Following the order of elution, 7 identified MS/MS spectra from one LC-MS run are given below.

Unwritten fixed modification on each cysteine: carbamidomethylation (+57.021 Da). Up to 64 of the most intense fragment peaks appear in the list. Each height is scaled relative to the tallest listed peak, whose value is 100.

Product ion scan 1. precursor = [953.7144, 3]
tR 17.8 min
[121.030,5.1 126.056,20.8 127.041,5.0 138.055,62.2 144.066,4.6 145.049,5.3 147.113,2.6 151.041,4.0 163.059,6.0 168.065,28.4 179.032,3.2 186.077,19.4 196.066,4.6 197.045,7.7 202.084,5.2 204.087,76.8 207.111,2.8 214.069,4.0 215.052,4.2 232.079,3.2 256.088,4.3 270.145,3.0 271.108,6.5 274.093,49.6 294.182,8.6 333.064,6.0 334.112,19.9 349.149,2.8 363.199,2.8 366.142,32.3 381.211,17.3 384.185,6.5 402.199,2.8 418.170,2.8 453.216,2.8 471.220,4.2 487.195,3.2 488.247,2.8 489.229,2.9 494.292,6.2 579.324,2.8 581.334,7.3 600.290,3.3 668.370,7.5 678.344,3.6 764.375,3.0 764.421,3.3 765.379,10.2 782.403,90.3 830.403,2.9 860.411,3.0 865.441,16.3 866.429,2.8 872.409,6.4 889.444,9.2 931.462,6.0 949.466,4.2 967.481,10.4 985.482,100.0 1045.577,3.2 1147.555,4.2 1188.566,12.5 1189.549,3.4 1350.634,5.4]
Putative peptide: NSSLSFK plus an N-glycan near 2076 Da; its composition is open, taking the precursor as the M+1 isotope peak - 90%
Assignments:
[121.030,5.1(?) 126.056,20.8(?) 127.041,5.0(?) 138.055,62.2(HexNAc fragment) 144.066,4.6(HexNAc fragment) 145.049,5.3(?) 147.113,2.6(y1) 151.041,4.0(?) 163.059,6.0(?) 168.065,28.4(HexNAc-2H2O) 179.032,3.2(?) 186.077,19.4(HexNAc-H2O) 196.066,4.6(?) 197.045,7.7(?) 202.084,5.2(b2) 204.087,76.8(HexNAc) 207.111,2.8(?) 214.069,4.0(?) 215.052,4.2(?) 232.079,3.2(?) 256.088,4.3(?) 270.145,3.0(?) 271.108,6.5(b3-H2O) 274.093,49.6(NeuAc-H2O) 294.182,8.6(y2) 333.064,6.0(?) 334.112,19.9(?) 349.149,2.8(?) 363.199,2.8(y3-H2O) 366.142,32.3(HexHexNAc) 381.211,17.3(y3) 384.185,6.5(b4-H2O) 402.199,2.8(b4) 418.170,2.8(?) 453.216,2.8(?) 471.220,4.2(b5-H2O) 487.195,3.2(?) 488.247,2.8(?) 489.229,2.9(b5) 494.292,6.2(y4) 579.324,2.8(?) 581.334,7.3(y5) 600.290,3.3(?) 668.370,7.5(y6) 678.344,3.6(?) 764.375,3.0(?) 764.421,3.3(?) 765.379,10.2(?) 782.403,90.3(Y0) 830.403,2.9(?) 860.411,3.0(?) 865.441,16.3(?) 866.429,2.8(?) 872.409,6.4(?) 889.444,9.2(?) 931.462,6.0(?) 949.466,4.2(?) 967.481,10.4(?) 985.482,100.0(Y1) 1045.577,3.2(?) 1147.555,4.2(?) 1188.566,12.5(Y2) 1189.549,3.4(?) 1350.634,5.4(Y3)]

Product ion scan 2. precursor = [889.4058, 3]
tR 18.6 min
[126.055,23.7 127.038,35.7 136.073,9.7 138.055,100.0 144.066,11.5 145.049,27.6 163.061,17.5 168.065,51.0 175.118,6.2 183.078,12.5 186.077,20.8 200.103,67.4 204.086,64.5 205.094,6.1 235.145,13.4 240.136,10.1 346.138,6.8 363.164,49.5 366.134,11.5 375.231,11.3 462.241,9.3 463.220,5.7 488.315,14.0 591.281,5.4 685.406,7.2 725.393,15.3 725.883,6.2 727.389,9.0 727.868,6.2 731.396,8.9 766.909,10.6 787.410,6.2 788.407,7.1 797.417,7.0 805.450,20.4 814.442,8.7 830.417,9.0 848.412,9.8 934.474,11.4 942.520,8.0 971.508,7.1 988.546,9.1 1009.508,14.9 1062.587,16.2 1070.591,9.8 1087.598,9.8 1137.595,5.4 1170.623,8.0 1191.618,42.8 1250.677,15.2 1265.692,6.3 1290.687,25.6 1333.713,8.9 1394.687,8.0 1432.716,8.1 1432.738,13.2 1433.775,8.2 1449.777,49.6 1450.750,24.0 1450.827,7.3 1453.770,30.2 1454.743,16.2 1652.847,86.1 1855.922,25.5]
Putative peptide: AQYVEKEN(HexNAc2Hex5)LTVR - 90%
Assignments:
[126.055,23.7(?) 127.038,35.7(?) 136.073,9.7(immonium Y) 138.055,100.0(HexNAc fragment) 144.066,11.5(HexNAc fragment) 145.049,27.6(?) 163.061,17.5(?) 168.065,51.0(HexNAc-2H2O) 175.118,6.2(y1) 183.078,12.5(b2-NH3) 186.077,20.8(HexNAc-H2O) 200.103,67.4(b2) 204.086,64.5(HexNAc) 205.094,6.1(?) 235.145,13.4(?) 240.136,10.1(?) 346.138,6.8(b3-NH3) 363.164,49.5(b3) 366.134,11.5(HexHexNAc) 375.231,11.3(y3) 462.241,9.3(b4) 463.220,5.7(?) 488.315,14.0(y4) 591.281,5.4(b5) 685.406,7.2(?) 725.393,15.3(Y0++) 725.883,6.2(?) 727.389,9.0(?) 727.868,6.2(?) 731.396,8.9(y6) 766.909,10.6(?) 787.410,6.2(?) 788.407,7.1(?) 797.417,7.0(?) 805.450,20.4(?) 814.442,8.7(?) 830.417,9.0(b7-H2O) 848.412,9.8(b7) 934.474,11.4(?) 942.520,8.0(?) 971.508,7.1(y8-NH3) 988.546,9.1(y8) 1009.508,14.9(Y3++) 1062.587,16.2(?) 1070.591,9.8(y9-NH3) 1087.598,9.8(y9) 1137.595,5.4(?) 1170.623,8.0(?) 1191.618,42.8(?) 1250.677,15.2(y10) 1265.692,6.3(?) 1290.687,25.6(?) 1333.713,8.9(?) 1394.687,8.0(?) 1432.716,8.1(?) 1432.738,13.2(?) 1433.775,8.2(?) 1449.777,49.6(Y0) 1450.750,24.0(?) 1450.827,7.3(?) 1453.770,30.2(?) 1454.743,16.2(?) 1652.847,86.1(Y1) 1855.922,25.5(Y2)]

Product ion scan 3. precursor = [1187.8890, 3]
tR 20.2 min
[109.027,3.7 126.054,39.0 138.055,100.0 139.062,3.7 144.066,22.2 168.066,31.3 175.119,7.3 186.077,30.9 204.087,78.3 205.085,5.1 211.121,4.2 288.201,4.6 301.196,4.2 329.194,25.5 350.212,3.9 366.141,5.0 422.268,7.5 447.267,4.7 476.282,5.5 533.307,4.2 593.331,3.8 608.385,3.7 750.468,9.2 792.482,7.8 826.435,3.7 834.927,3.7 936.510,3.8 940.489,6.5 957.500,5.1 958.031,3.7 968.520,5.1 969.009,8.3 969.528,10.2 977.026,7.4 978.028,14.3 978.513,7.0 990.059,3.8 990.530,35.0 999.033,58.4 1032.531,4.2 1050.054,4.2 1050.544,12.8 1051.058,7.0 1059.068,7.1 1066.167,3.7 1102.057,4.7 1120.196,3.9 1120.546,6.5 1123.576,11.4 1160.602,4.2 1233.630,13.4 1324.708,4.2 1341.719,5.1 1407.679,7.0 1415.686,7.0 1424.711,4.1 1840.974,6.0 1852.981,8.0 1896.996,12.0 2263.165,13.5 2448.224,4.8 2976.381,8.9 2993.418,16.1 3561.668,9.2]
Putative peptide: TARPPLREQQFN(HexNAc5Hex3Fuc1)STIR - 90%
Assignments:
[109.027,3.7(?) 126.054,39.0(?) 138.055,100.0(HexNAc fragment) 139.062,3.7(?) 144.066,22.2(HexNAc fragment) 168.066,31.3(HexNAc-2H2O) 175.119,7.3(y1) 186.077,30.9(HexNAc-H2O) 204.087,78.3(HexNAc) 205.085,5.1(?) 211.121,4.2(?) 288.201,4.6(y2) 301.196,4.2(a3) 329.194,25.5(b3) 350.212,3.9(?) 366.141,5.0(HexHexNAc) 422.268,7.5(?) 447.267,4.7(?) 476.282,5.5(y4) 533.307,4.2(?) 593.331,3.8(?) 608.385,3.7(?) 750.468,9.2(?) 792.482,7.8(b7) 826.435,3.7(?) 834.927,3.7(?) 936.510,3.8(?) 940.489,6.5(?) 957.500,5.1(?) 958.031,3.7(?) 968.520,5.1(?) 969.009,8.3(?) 969.528,10.2(?) 977.026,7.4(?) 978.028,14.3(?) 978.513,7.0(?) 990.059,3.8(?) 990.530,35.0(?) 999.033,58.4(?) 1032.531,4.2(?) 1050.054,4.2(?) 1050.544,12.8(?) 1051.058,7.0(?) 1059.068,7.1(?) 1066.167,3.7(?) 1102.057,4.7(?) 1120.196,3.9(?) 1120.546,6.5(?) 1123.576,11.4(?) 1160.602,4.2(?) 1233.630,13.4(Y2+Fuc++) 1324.708,4.2(b11) 1341.719,5.1(?) 1407.679,7.0(?) 1415.686,7.0(?) 1424.711,4.1(?) 1840.974,6.0(?) 1852.981,8.0(?) 1896.996,12.0(?) 2263.165,13.5(Y1+Fuc) 2448.224,4.8(?) 2976.381,8.9(?) 2993.418,16.1(?) 3561.668,9.2(?)]

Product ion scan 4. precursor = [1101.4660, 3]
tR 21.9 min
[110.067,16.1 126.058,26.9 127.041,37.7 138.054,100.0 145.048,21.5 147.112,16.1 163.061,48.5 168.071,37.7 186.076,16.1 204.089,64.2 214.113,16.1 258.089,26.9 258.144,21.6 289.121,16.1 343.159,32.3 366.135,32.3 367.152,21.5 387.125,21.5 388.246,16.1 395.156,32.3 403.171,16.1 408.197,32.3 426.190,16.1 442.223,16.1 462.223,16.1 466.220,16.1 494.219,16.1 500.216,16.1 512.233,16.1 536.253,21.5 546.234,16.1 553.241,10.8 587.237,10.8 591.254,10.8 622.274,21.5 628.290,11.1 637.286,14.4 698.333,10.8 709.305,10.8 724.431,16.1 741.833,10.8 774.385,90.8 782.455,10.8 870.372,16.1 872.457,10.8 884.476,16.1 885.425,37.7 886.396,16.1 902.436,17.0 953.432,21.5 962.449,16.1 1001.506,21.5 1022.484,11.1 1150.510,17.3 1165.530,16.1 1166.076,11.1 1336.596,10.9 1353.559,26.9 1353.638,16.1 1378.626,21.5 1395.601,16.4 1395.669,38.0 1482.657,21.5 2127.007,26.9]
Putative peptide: EVN(HexNAc2Hex6)VSPCHVQPCELQK - 90%
Assignments:
[110.067,16.1(?) 126.058,26.9(?) 127.041,37.7(?) 138.054,100.0(HexNAc fragment) 145.048,21.5(?) 147.112,16.1(y1) 163.061,48.5(?) 168.071,37.7(?) 186.076,16.1(HexNAc-H2O) 204.089,64.2(HexNAc) 214.113,16.1(?) 258.089,26.9(internal PC) 258.144,21.6(y2-NH3) 289.121,16.1(?) 343.159,32.3(b3) 366.135,32.3(HexHexNAc) 367.152,21.5(?) 387.125,21.5(?) 388.246,16.1(?) 395.156,32.3(?) 403.171,16.1(?) 408.197,32.3(?) 426.190,16.1(?) 442.223,16.1(b4) 462.223,16.1(?) 466.220,16.1(?) 494.219,16.1(internal PCHV) 500.216,16.1(internal PCEL) 512.233,16.1(b5-NH3) 536.253,21.5(?) 546.234,16.1(?) 553.241,10.8(?) 587.237,10.8(?) 591.254,10.8(?) 622.274,21.5(internal PCHVQ) 628.290,11.1(?) 637.286,14.4(?) 698.333,10.8(y11++) 709.305,10.8(?) 724.431,16.1(?) 741.833,10.8(y12++) 774.385,90.8(y6) 782.455,10.8(?) 870.372,16.1(?) 872.457,10.8(?) 884.476,16.1(?) 885.425,37.7(y7-NH3) 886.396,16.1(?) 902.436,17.0(y7) 953.432,21.5(?) 962.449,16.1(Y0++) 1001.506,21.5(y8) 1022.484,11.1(b9) 1150.510,17.3(b10) 1165.530,16.1(Y2++) 1166.076,11.1(?) 1336.596,10.9(?) 1353.559,26.9(?) 1353.638,16.1(?) 1378.626,21.5(y11-NH3) 1395.601,16.4(?) 1395.669,38.0(y11) 1482.657,21.5(y12) 2127.007,26.9(Y1)]

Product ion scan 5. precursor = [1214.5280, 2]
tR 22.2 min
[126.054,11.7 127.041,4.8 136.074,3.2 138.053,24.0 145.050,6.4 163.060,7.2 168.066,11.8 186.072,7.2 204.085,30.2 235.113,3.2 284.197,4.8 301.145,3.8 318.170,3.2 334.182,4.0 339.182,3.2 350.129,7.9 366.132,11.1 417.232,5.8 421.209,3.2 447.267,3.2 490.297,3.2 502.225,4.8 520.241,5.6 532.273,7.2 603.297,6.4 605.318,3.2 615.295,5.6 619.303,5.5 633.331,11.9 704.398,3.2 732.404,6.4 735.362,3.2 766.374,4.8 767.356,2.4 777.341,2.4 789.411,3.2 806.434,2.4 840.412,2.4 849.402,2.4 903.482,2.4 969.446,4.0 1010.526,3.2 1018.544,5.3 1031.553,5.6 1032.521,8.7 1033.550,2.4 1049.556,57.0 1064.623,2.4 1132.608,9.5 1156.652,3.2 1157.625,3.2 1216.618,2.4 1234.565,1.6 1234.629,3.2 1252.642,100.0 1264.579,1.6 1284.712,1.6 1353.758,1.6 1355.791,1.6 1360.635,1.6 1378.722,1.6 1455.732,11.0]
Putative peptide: LGIYADVGN(HexNAc2Hex6)K - 90%
Assignments:
[126.054,11.7(?) 127.041,4.8(?) 136.074,3.2(immonium Y) 138.053,24.0(HexNAc fragment) 145.050,6.4(?) 163.060,7.2(?) 168.066,11.8(HexNAc-2H2O) 186.072,7.2(?) 204.085,30.2(HexNAc) 235.113,3.2(?) 284.197,4.8(b3) 301.145,3.8(y3-NH3) 318.170,3.2(?) 334.182,4.0(?) 339.182,3.2(?) 350.129,7.9(?) 366.132,11.1(?) 417.232,5.8(?) 421.209,3.2(?) 447.267,3.2(b4) 490.297,3.2(?) 502.225,4.8(?) 520.241,5.6(?) 532.273,7.2(y5) 603.297,6.4(?) 605.318,3.2(?) 615.295,5.6(?) 619.303,5.5(?) 633.331,11.9(b6) 704.398,3.2(a7) 732.404,6.4(b7) 735.362,3.2(?) 766.374,4.8(y7) 767.356,2.4(?) 777.341,2.4(?) 789.411,3.2(b8) 806.434,2.4(?) 840.412,2.4(?) 849.402,2.4(?) 903.482,2.4(?) 969.446,4.0(?) 1010.526,3.2(?) 1018.544,5.3(?) 1031.553,5.6(?) 1032.521,8.7(?) 1033.550,2.4(?) 1049.556,57.0(Y0) 1064.623,2.4(?) 1132.608,9.5(?) 1156.652,3.2(?) 1157.625,3.2(?) 1216.618,2.4(?) 1234.565,1.6(?) 1234.629,3.2(?) 1252.642,100.0(Y1) 1264.579,1.6(?) 1284.712,1.6(?) 1353.758,1.6(?) 1355.791,1.6(?) 1360.635,1.6(?) 1378.722,1.6(?) 1455.732,11.0(Y2)]

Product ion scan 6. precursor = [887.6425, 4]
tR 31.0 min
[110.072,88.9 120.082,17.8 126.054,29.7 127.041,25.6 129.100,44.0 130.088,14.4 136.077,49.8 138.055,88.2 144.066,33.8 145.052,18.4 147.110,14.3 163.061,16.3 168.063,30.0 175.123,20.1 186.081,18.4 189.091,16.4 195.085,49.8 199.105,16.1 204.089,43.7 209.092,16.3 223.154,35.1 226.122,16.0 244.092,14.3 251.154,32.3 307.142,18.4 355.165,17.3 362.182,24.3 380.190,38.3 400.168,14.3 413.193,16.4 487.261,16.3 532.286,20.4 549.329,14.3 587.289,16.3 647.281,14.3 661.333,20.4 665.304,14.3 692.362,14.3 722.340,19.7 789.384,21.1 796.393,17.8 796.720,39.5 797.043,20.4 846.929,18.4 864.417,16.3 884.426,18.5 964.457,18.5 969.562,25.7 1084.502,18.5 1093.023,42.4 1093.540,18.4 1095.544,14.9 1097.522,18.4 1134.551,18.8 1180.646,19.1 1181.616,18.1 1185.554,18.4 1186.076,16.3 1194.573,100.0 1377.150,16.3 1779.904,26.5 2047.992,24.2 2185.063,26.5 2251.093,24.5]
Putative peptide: HGPNSTAGPSCSLLQEAFRR, glycosylated (about 1362 Da of glycan, composition uncertain) - 90%
Assignments:
[110.072,88.9(immonium H) 120.082,17.8(immonium F) 126.054,29.7(?) 127.041,25.6(?) 129.100,44.0(?) 130.088,14.4(?) 136.077,49.8(?) 138.055,88.2(HexNAc fragment) 144.066,33.8(HexNAc fragment) 145.052,18.4(?) 147.110,14.3(?) 163.061,16.3(?) 168.063,30.0(HexNAc-2H2O) 175.123,20.1(?) 186.081,18.4(?) 189.091,16.4(?) 195.085,49.8(b2) 199.105,16.1(?) 204.089,43.7(HexNAc) 209.092,16.3(?) 223.154,35.1(?) 226.122,16.0(?) 244.092,14.3(?) 251.154,32.3(?) 307.142,18.4(?) 355.165,17.3(?) 362.182,24.3(?) 380.190,38.3(?) 400.168,14.3(?) 413.193,16.4(?) 487.261,16.3(?) 532.286,20.4(?) 549.329,14.3(y4) 587.289,16.3(?) 647.281,14.3(b7-H2O) 661.333,20.4(y5-NH3) 665.304,14.3(b7) 692.362,14.3(?) 722.340,19.7(?) 789.384,21.1(?) 796.393,17.8(y14++) 796.720,39.5(Y1+++) 797.043,20.4(?) 846.929,18.4(y15++) 864.417,16.3(Y2+++) 884.426,18.5(?) 964.457,18.5(?) 969.562,25.7(?) 1084.502,18.5(?) 1093.023,42.4(Y0++) 1093.540,18.4(?) 1095.544,14.9(?) 1097.522,18.4(?) 1134.551,18.8(?) 1180.646,19.1(?) 1181.616,18.1(?) 1185.554,18.4(?) 1186.076,16.3(?) 1194.573,100.0(Y1++) 1377.150,16.3(Y3++) 1779.904,26.5(y16) 2047.992,24.2(y19) 2185.063,26.5(Y0) 2251.093,24.5(?)]

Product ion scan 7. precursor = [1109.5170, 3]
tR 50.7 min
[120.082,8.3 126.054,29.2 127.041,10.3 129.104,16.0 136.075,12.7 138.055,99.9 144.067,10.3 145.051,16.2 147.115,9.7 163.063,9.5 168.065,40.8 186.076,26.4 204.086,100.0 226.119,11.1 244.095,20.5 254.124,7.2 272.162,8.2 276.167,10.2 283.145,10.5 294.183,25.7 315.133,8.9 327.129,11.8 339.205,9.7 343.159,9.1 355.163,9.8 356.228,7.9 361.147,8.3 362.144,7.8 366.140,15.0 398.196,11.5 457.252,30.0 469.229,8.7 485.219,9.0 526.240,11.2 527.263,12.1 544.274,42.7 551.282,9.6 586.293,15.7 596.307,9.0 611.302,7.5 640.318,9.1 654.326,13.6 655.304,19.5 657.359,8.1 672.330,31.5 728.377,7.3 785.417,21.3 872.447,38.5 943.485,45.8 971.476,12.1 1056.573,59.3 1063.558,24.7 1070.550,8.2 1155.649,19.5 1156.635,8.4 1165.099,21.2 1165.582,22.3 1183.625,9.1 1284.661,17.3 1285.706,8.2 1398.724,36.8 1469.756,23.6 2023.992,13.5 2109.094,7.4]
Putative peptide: LKNETAANEVLASIQSYFK, glycosylated (about 1200 Da of glycan, composition uncertain) - 90%
Assignments:
[120.082,8.3(immonium F) 126.054,29.2(?) 127.041,10.3(?) 129.104,16.0(y1-H2O) 136.075,12.7(immonium Y) 138.055,99.9(HexNAc fragment) 144.067,10.3(HexNAc fragment) 145.051,16.2(?) 147.115,9.7(y1) 163.063,9.5(?) 168.065,40.8(HexNAc-2H2O) 186.076,26.4(HexNAc-H2O) 204.086,100.0(HexNAc) 226.119,11.1(?) 244.095,20.5(?) 254.124,7.2(?) 272.162,8.2(internal LAS) 276.167,10.2(?) 283.145,10.5(?) 294.183,25.7(y2) 315.133,8.9(?) 327.129,11.8(?) 339.205,9.7(b3-NH3) 343.159,9.1(internal NEV) 355.163,9.8(?) 356.228,7.9(b3) 361.147,8.3(?) 362.144,7.8(?) 366.140,15.0(HexHexNAc) 398.196,11.5(?) 457.252,30.0(y3) 469.229,8.7(?) 485.219,9.0(?) 526.240,11.2(?) 527.263,12.1(b10-NH3++) 544.274,42.7(y4) 551.282,9.6(?) 586.293,15.7(?) 596.307,9.0(?) 611.302,7.5(?) 640.318,9.1(b6-NH3) 654.326,13.6(y5-H2O) 655.304,19.5(y5-NH3) 657.359,8.1(b6) 672.330,31.5(y5) 728.377,7.3(?) 785.417,21.3(y6) 872.447,38.5(y7) 943.485,45.8(y8) 971.476,12.1(b9) 1056.573,59.3(y9) 1063.558,24.7(Y0++) 1070.550,8.2(b10) 1155.649,19.5(y10) 1156.635,8.4(?) 1165.099,21.2(Y1++) 1165.582,22.3(?) 1183.625,9.1(b11) 1284.661,17.3(y11) 1285.706,8.2(?) 1398.724,36.8(y12) 1469.756,23.6(y13) 2023.992,13.5(?) 2109.094,7.4(?)]

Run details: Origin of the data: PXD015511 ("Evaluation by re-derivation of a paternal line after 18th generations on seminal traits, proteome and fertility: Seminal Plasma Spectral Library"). The sample material stems from Oryctolagus cuniculus. The sample: strain: paternal line R; material: seminal plasma; extract: 1D SDS-PAGE gel slices, in-gel trypsin digest. Proteolytic enzyme: trypsin. Acquisition was done on TripleTOF 5600.